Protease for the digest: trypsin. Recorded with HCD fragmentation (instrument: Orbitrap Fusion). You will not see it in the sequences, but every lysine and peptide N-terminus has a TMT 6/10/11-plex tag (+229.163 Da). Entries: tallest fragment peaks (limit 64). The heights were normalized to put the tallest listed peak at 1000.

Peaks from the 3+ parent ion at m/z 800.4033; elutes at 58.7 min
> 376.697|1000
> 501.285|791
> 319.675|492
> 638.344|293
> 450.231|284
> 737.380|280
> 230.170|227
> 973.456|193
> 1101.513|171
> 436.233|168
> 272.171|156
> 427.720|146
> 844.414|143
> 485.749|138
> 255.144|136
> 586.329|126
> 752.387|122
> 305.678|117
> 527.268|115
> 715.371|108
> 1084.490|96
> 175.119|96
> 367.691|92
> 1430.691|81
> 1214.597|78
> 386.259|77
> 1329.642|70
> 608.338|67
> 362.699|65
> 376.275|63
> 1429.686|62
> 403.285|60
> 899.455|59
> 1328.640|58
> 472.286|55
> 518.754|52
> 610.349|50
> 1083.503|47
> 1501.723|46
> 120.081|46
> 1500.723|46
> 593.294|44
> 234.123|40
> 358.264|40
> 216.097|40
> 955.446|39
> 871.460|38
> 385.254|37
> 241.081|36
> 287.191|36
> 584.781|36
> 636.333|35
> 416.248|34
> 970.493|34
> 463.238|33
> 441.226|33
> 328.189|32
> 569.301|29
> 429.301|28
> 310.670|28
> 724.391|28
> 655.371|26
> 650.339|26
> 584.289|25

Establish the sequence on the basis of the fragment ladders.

Precursor neutral mass is 2398.188 Da (m/z 800.4033, charge state 3+).

y series, C-terminal end first, starting from the mass of water plus a proton (19.018):
y1 175.119: +156.101 = R
y2 272.171: +97.052 = P
y3 385.254: +113.083 = L/I
y4 472.286: +87.032 = S
y5 586.329: +114.043 = N
y6 715.371: +129.042 = E
y7 844.414: +129.043 = E
y8 973.456: +129.042 = E
y9 1101.513: +128.057 = Q
y10 1214.597: +113.084 = L/I
y11 1328.640: +114.043 = N
y12 1429.686: +101.046 = T
y13 1500.723: +71.037 = A
Step from the final y ion to the whole peptide (MH+): 898.47 = residues left unassigned

b-ion series, N-terminus onward, starting at 1.007 (a proton):
b1 287.191: +286.184 = G with the terminal +229.16
b2 386.259: +99.068 = V
b3 501.285: +115.026 = D
b4 638.344: +137.059 = H
b5 752.387: +114.043 = N
b6 899.455: +147.068 = F
b7 970.493: +71.038 = A

The peptide in the match is GVDHNFATNLQEEENSLPR, at 2398.172 Da by calculation. These steps cannot tell L from I.

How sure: 90%
Ion assignments:
175.119	y1
272.171	y2
385.254	y3
472.286	y4
586.329	y5
715.371	y6
844.414	y7
973.456	y8
1101.513	y9
1214.597	y10
1328.640	y11
1429.686	y12
1500.723	y13
287.191	b1
386.259	b2
501.285	b3
638.344	b4
319.675	b4(2+)
752.387	b5
376.697	b5(2+)
899.455	b6
450.231	b6(2+)
970.493	b7
485.749	b7(2+)
593.294	b9(2+)
255.144	y2-NH3
569.301	y5-NH3
955.446	y8-H2O
1083.503	y9-H2O
1084.490	y9-NH3
310.670	b4-H2O(2+)
367.691	b5-H2O(2+)
441.226	b6-H2O(2+)
527.268	b8-H2O(2+)
584.289	b9-H2O(2+)
584.781	b9-NH3(2+)
358.264	a2
610.349	a4
724.391	a5
871.460	a6
216.097	int. TN
120.081	imm(F)
230.170	tag ion
1329.642	y11+i
1430.691	y12+i
1501.723	y13+i